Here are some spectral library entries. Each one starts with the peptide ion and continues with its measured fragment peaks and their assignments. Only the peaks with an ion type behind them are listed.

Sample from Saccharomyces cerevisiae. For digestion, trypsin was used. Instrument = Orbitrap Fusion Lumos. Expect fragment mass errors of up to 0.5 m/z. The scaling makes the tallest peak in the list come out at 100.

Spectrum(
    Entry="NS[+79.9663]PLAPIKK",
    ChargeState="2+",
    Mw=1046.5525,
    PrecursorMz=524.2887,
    mass_to_charge=[129.11,147.14,184.05,264.16,275.25,281.16,282.17,351.09,383.93,418.34,465.29,475.12,485.39,492.16,556.32,557.30,669.44,766.53],
    RelativeIntensity=[25,14,11,10,7,6,9,5,13,9,11,100,17,10,15,5,8,12],
    ion=["y1-H2O","y1","b2-H3PO4","b2-H2O","y2","b3-H3PO4","b2","a3","y7^2","y8-H3PO4^2","b5-H3PO4","prec-H3PO4^2","y4","b4","y5","y5 M+1","y6","y7"]
)
P(correct): 0.99

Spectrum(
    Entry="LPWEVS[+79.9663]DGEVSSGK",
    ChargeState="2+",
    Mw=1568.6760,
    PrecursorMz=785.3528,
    mass_to_charge=[129.06,159.06,183.22,204.19,211.05,291.17,378.12,477.37,607.35,663.37,728.92,847.31,945.32,946.45,947.42,1075.54,1076.43,1261.66],
    RelativeIntensity=[32,63,69,36,29,58,73,43,45,52,32,37,29,100,41,69,33,45],
    ion=["y1-H2O","Imm-W","a2","y2","b2","y3","y4","y5","b5-H2O","y7","y13^2","y9-H3PO4","y9","y10-H3PO4","y10-H3PO4 M+1","y11-H3PO4","y11-H3PO4 M+1","y12-H3PO4"]
)
P(correct): 0.99